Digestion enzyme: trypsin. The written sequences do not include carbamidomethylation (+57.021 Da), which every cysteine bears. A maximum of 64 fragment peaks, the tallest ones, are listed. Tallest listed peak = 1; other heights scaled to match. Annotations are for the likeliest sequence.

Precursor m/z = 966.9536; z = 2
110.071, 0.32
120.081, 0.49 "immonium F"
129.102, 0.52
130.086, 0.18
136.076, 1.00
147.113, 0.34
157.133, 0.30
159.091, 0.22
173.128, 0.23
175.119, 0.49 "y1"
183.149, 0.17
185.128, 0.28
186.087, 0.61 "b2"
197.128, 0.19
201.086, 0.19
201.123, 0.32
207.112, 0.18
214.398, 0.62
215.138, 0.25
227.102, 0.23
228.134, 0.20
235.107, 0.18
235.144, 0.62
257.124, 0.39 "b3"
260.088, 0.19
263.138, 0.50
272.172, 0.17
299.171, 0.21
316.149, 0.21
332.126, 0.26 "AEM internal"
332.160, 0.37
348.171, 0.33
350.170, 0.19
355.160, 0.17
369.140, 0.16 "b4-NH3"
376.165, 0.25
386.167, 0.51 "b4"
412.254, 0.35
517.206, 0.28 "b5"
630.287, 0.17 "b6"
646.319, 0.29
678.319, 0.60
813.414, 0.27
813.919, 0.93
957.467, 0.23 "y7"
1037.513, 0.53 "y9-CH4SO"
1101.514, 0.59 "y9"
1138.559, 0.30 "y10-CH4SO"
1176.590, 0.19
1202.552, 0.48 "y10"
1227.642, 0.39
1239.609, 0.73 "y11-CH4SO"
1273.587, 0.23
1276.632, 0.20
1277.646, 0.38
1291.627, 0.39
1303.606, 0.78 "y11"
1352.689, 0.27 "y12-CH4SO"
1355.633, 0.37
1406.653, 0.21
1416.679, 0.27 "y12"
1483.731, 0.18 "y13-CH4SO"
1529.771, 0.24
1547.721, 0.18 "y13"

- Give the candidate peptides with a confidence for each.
  1. NAAEMLTTGSLNFM[Oxidation]FNR | 0.99